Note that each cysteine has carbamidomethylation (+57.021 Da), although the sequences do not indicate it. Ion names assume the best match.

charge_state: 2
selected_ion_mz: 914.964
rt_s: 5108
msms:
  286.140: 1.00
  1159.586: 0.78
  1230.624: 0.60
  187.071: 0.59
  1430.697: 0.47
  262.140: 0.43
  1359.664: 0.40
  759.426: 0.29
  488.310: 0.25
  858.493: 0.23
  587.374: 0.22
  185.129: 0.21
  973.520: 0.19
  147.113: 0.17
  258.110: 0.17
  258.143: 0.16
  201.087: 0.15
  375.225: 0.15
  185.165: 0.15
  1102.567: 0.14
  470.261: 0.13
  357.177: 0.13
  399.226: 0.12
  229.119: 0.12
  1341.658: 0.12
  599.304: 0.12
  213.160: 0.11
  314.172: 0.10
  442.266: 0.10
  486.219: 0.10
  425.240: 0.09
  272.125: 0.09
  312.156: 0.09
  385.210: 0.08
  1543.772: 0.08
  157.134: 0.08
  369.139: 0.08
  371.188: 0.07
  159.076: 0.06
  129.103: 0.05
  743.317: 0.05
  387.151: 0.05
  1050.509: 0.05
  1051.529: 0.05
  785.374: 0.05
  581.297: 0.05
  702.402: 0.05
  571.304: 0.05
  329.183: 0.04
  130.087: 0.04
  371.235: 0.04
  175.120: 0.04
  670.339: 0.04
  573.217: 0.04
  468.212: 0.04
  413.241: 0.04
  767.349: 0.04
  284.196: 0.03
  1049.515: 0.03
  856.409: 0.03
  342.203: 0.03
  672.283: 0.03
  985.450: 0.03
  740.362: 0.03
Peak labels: 147.113 [y1 +K]; 262.140 [y2 +D]; 375.225 [y3 +I]; 488.310 [y4 +L]; 587.374 [y5 +V]; 702.402 [y6 +D]; 759.426 [y7 +G]; 858.493 [y8 +V]; 973.520 [y9 +D]; 1102.567 [y10 +E]; 1159.586 [y11 +G]; 1230.624 [y12 +A]; 1359.664 [y13 +E]; 1430.697 [y14 +A]; 187.071 [b2 +GE]; 286.140 [b3 +V]; 399.226 [b4 +L]; 470.261 [b5 +A]; 599.304 [b6 +E]; 670.339 [b7 +A]; 856.409 [b9 +GE]; 129.103 [y1-H2O]; 130.087 [y1-NH3]; 1341.658 [y13-H2O]; 581.297 [b6-H2O]; 159.076 [a2]; 258.143 [a3]; 442.266 [a5]; 157.134 [int LA-CO]; 185.129 [int LA]; 185.165 [int VL-CO]; 201.087 [int AE]; 213.160 [int VL]; 229.119 [int EV]; 258.110 [int EAG]; 272.125 [int AEA]; 284.196 [int VLA]; 314.172 [int LAE]; 342.203 [int EVL]; 385.210 [int LAEA]; 387.151 [int EAGE]; 413.241 [int EVLA]
Plausible peptides:
  GEVLAEAGEDVGDVLIDK	secure, 99%
Mods: none | Molecular formula: C78H129N19O31 | Monoisotopic mass: 1827.9102 Da | Share of listed intensity explained: 87% | Bond coverage: 16 of 17 | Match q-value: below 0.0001 | Measured neutral mass: 1827.913 Da | Residues the ladder does not order: G1-E2

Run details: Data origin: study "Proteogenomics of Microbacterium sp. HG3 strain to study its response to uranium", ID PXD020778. Derived from Microbacterium sp. Proteins were digested with trypsin. The measurements were made on Q Exactive HF.